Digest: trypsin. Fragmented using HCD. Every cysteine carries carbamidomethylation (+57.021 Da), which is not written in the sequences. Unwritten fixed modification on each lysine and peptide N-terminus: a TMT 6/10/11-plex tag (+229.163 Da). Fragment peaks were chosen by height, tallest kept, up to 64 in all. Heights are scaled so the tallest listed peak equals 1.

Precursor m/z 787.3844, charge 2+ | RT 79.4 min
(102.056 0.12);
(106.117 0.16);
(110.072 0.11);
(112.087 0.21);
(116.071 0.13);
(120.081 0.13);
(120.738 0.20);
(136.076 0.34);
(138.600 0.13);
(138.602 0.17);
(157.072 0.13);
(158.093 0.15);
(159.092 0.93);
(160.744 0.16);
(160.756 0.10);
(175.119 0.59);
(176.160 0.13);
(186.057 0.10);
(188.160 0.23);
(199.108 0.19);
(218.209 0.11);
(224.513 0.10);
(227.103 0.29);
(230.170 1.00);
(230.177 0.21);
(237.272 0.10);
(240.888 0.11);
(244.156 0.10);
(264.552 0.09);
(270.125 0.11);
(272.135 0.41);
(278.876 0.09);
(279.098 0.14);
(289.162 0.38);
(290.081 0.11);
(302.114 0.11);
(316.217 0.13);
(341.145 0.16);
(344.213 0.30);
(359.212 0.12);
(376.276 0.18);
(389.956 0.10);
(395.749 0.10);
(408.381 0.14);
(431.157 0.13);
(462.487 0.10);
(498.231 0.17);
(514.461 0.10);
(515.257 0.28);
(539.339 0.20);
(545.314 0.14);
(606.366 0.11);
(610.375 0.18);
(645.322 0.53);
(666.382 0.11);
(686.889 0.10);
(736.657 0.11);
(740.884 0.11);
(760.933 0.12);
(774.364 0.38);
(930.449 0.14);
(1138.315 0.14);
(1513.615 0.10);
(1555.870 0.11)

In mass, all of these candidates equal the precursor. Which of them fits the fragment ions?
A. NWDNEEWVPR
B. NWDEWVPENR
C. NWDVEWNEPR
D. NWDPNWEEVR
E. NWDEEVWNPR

B
Matches among the b and y ions: 3 for A, 6 for B, 4 for C, 3 for D and 4 for E.

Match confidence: very high
Explained peaks: 230.170 intact tag; 159.092 Imm-W; 175.119 y(1); 645.322 b(3); 272.135 y(2)-NH3; 774.364 b(4); 289.162 y(2); 344.213 b(1); 515.257 y(4); 112.087 Imm-R-NH3; 498.231 y(4)-NH3; 341.145 int(PEN); 158.093 y(1)-NH3; 316.217 a(1); 431.157 int(WDE); 102.056 Imm-E